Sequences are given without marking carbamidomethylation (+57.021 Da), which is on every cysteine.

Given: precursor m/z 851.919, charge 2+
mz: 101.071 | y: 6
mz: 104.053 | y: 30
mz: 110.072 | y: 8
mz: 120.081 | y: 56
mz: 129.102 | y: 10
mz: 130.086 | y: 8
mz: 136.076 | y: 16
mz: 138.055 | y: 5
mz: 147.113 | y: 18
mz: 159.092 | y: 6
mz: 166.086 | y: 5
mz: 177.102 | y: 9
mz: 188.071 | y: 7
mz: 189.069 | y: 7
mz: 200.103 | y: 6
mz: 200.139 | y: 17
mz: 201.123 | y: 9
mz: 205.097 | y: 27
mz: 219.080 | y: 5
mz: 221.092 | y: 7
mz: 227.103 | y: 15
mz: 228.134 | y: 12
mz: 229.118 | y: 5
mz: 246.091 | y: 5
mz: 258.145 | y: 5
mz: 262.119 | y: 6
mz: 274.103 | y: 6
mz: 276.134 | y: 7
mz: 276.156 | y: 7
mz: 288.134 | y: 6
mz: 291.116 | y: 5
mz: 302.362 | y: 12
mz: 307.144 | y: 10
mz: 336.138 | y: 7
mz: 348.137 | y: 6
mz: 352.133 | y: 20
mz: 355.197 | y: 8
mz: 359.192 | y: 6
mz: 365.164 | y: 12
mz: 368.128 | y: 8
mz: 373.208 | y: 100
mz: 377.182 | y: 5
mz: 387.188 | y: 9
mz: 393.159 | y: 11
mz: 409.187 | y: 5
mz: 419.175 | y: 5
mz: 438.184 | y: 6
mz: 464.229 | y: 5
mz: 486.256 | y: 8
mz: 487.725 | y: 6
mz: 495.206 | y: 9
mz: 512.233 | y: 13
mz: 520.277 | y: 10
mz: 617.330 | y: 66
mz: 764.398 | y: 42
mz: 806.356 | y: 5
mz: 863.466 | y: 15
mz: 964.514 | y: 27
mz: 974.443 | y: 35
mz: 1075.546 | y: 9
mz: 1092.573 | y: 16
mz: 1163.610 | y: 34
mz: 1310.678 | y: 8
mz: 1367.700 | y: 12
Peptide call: FGMGFAQTVFPFPEK
ID confidence: 0.99
Modifications: none
Chemical formula: C83H115N17O20S
Calculated monoisotopic mass: 1701.8225 Da
Explained intensity: 68%
Bonds covered: 13 of 14
Observed mass: 1701.823 Da
Stretches of unproven order: F1-G2
Fragment matches: 101.07: Q immonium; 104.05: M immonium; 120.08: F immonium; 129.10: y1-H2O+; 130.09: y1-NH3+; 147.11: y1+; 177.10: a2+; 189.07: int GM; 200.10: int AQ; 201.12: int TV; 205.10: b2+; 227.10: int PE; 246.09: int GMG; 258.15: y2-H2O+; 276.13: int GFA; 276.16: y2+; 336.14: b3+; 355.20: y3-H2O+; 365.16: a4+; 373.21: y3+; 393.16: b4+; 520.28: y4+; 617.33: y5+; 764.40: y6+; 863.47: y7+; 964.51: y8+; 1075.55: y9-NH3+; 1092.57: y9+; 1163.61: y10+; 1310.68: y11+; 1367.70: y12+
Probable co-eluting peptide: GTDIVLGGSLAADLANLPADASEQEK, 3+, precursor 852.44. Ions: 274.10: b3+; 387.19: b4+; 486.26: b5+; 806.36: y7+; 974.44: y9+

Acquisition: The sample is from Legionella pneumophila. Protein digestion was performed with trypsin. Setup: Q Exactive, HCD.